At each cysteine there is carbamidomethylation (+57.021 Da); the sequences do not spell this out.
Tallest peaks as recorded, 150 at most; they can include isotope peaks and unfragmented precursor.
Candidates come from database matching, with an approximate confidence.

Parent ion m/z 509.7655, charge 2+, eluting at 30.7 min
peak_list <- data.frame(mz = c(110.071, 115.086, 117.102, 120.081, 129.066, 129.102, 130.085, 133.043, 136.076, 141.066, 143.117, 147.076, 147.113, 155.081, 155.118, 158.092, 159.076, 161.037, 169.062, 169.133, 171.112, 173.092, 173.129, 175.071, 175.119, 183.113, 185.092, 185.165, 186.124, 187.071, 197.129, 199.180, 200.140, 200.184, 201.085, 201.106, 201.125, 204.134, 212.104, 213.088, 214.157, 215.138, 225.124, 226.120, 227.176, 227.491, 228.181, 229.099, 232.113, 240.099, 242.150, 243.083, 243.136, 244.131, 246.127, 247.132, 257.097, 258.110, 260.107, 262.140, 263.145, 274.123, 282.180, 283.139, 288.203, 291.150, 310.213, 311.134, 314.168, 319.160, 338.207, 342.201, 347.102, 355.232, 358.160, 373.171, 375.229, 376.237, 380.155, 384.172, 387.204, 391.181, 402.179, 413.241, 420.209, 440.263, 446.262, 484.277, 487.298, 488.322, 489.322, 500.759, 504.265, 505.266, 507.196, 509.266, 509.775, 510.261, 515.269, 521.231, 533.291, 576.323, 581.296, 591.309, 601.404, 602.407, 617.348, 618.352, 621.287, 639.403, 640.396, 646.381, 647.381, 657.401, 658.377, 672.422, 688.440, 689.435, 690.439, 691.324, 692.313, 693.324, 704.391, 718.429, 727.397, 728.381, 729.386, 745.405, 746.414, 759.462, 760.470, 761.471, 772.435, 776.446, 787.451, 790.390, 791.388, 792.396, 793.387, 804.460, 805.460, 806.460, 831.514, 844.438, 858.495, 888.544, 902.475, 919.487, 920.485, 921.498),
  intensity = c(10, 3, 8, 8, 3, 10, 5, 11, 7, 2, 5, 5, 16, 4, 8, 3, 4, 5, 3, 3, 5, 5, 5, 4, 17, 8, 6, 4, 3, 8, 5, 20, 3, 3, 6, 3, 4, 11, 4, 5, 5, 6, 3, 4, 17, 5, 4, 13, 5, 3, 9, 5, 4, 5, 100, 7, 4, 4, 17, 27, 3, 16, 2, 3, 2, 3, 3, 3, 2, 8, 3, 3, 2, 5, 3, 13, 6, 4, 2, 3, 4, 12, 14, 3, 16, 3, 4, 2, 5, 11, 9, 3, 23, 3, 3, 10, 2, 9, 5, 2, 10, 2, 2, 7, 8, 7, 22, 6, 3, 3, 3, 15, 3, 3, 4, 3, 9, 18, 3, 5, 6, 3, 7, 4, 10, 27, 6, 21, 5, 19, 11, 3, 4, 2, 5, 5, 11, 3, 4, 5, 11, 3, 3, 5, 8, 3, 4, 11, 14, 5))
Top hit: CLQLLEDK [99%]
Mods: only the fixed ones
Error: -0.0 ppm
Measured neutral mass: 1017.516 Da
Stretches of unproven order: none
Fragment assignments: 129.102 = y1-H2O, 130.085 = y1-NH3, 133.043 = a1, 147.113 = y1, 244.131 = y2-H2O, 246.127 = a2, 247.132 = a2 13C, 262.140 = y2, 263.145 = y2 13C, 274.123 = b2, 355.232 = int LQL, 358.160 = int LED, 373.171 = y3-H2O, 384.172 = b3-H2O, 391.181 = y3, 402.179 = b3, 484.277 = int QLLE, 500.759 = p-H2O^2, 504.265 = y4, 505.266 = y4 13C, 515.269 = b4, 617.348 = y5, 618.352 = y5 13C, 727.397 = y6-H2O, 728.381 = y6-NH3, 729.386 = y6-NH3 13C, 745.405 = y6, 746.414 = y6 13C, 858.495 = y7
Probable second peptide in the scan: VCILITDGK, 2+, precursor 509.78. Ions: 204.134 = y2, 260.107 = b2, 319.160 = y3, 420.209 = y4, 533.291 = y5, 759.462 = y7, 919.487 = y8

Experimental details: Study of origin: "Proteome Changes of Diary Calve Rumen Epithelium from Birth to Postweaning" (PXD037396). The sample under study is from Bos taurus. Sample conditions: strain: Holstein; material: rumen epithelium. The proteins were cleaved with trypsin. The instrument was Q Exactive HF, and the fragmentation method was HCD.